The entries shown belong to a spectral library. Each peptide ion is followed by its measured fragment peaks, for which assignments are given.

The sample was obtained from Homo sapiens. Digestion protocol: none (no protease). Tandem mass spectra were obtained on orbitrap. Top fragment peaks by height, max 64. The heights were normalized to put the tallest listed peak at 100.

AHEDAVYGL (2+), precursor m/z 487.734
70.066	4	?
72.082	19	imm V
74.061	2	?
84.045	2	imm E-H2O
84.081	2	?
86.097	62	imm L/I
102.056	2	imm E
110.072	13	imm H
119.050	1	?
120.081	5	?
129.102	5	?
132.102	51	y1
136.076	100	imm Y
143.118	38	?
146.238	1	?
148.076	2	?
171.113	7	y2-H2O
181.109	3	a2
183.113	1	?
186.087	2	?
189.123	61	y2
192.077	4	?
193.098	4	int. YG-CO
201.123	3	?
209.104	21	b2
215.140	1	?
221.092	19	int. YG
235.120	1	?
267.110	5	int. HE
316.113	2	int. EDA
338.145	9	b3
352.190	9	y3
367.272	3	?
382.133	5	int. HED
409.292	14	?
427.304	25	?
435.163	1	b4-H2O
453.174	16	b4
481.169	4	?
494.241	1	?
496.215	9	a5
506.202	4	b5-H2O
507.214	1	?
524.209	48	b5
552.237	6	?
577.269	1	?
578.258	2	?
583.423	1	?
595.283	16	a6
605.269	3	b6-H2O
623.279	60	b6
642.247	1	?
687.273	4	?
715.299	1	?
744.297	3	?
758.347	1	a7
786.339	5	b7
815.363	1	a8
843.360	3	b8
ID confidence: 0.99

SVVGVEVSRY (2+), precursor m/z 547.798
84.044	9	imm E-H2O
84.082	11	?
86.097	65	?
87.056	4	?
101.072	3	?
102.056	8	imm E
110.072	12	?
120.081	16	?
129.103	18	int. VG-CO
136.076	23	imm Y
140.071	5	?
157.098	8	int. VG
159.113	69	a2
165.054	6	?
166.086	6	?
182.081	14	y1
185.092	5	?
187.108	58	b2
195.077	2	?
201.124	7	int. VE-CO
203.103	4	?
211.145	4	?
213.087	12	?
215.139	24	?
223.075	6	?
229.119	8	int. VE
231.099	6	?
239.114	4	?
241.155	3	?
256.166	4	int. VVG
263.139	5	?
268.166	4	b3-H2O
275.125	4	?
280.167	3	?
283.131	8	?
286.142	3	int. GVE
286.177	6	b3
308.162	3	?
317.147	4	?
320.092	3	?
325.189	7	b4-H2O
326.174	5	?
331.099	10	?
338.182	5	y2
343.198	8	b4
370.201	4	?
385.207	2	int. VGVE
388.208	6	?
415.200	3	?
425.212	9	y3
435.171	6	?
524.283	20	y4
527.277	7	?
635.315	3	y5-H2O
646.346	2	?
653.327	53	y5
670.294	5	?
687.308	2	?
699.358	12	?
751.309	3	?
752.397	17	y6
806.383	3	?
809.416	100	y7
908.484	52	y8
ID confidence: 0.99

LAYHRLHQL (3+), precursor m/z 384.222
84.045	10	imm Q-NH3
84.082	5	?
84.252	1	?
84.260	1	?
84.267	1	?
86.097	100	imm L/I
101.071	11	imm Q
102.056	2	?
110.072	13	imm H
120.081	5	?
129.103	14	?
132.102	4	y1
136.076	24	imm Y
155.082	1	?
157.134	13	a2
182.082	3	?
183.114	3	?
184.074	1	?
185.129	4	b2
197.129	3	?
201.124	1	?
207.113	7	?
219.152	3	?
242.150	12	y2-H2O
243.135	7	y2-NH3
251.150	1	int. LH
260.161	4	y2
301.131	2	int. YH
309.156	1	?
329.101	1	?
339.166	1	?
340.191	1	?
362.703	1	?
366.147	1	?
375.713	2	?
389.708	1	?
393.723	1	y6-NH3^2
397.220	1	y3
402.236	4	y6^2
407.257	1	?
418.220	1	?
453.737	4	?
457.236	1	?
475.254	3	y7-NH3^2
492.257	2	?
510.774	4	y8-NH3^2
519.288	4	y8^2
528.270	2	int. AYHR
544.309	1	int. HRLH
641.349	3	b5
649.372	1	?
666.404	5	y5
679.387	1	?
707.378	6	?
750.423	2	?
778.407	8	?
795.440	3	?
803.466	5	y6
966.520	5	y7
1150.658	12	p
ID confidence: 0.99

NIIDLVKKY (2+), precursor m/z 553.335
80.746	1	?
84.045	5	?
84.081	10	imm K-NH3
86.097	60	imm L/I
88.040	8	imm D
101.071	2	?
102.056	9	?
104.053	2	?
110.072	2	?
120.081	35	?
129.102	32	?
130.050	2	?
136.076	16	imm Y
141.102	2	?
147.077	5	?
155.118	7	?
157.132	1	?
165.054	5	?
166.086	16	?
182.082	14	y1
183.113	13	?
183.150	2	?
187.108	6	?
188.070	7	?
199.180	1	int. II-CO
200.140	100	a2
201.123	7	int. ID-CO
205.098	3	?
211.107	2	b2-NH3
213.088	1	?
217.081	2	?
227.175	2	int. II
228.135	28	b2
228.171	8	int. VK
229.119	7	int. ID
257.197	11	int. KK
277.119	2	?
285.102	3	?
304.368	3	?
310.177	11	y2
328.186	5	int. DLV
341.218	3	b3
342.202	13	int. IID
398.187	3	?
413.272	2	?
436.299	6	?
438.277	12	y3
439.271	3	?
441.270	7	int. IDLV
456.247	1	b4
497.254	3	?
537.343	2	y4
584.373	3	?
612.278	7	?
640.230	2	?
650.423	3	y5
663.335	2	?
697.466	4	?
698.456	2	?
725.361	2	?
744.115	2	?
765.451	12	y6
794.382	3	?
878.535	22	y7
ID confidence: 0.99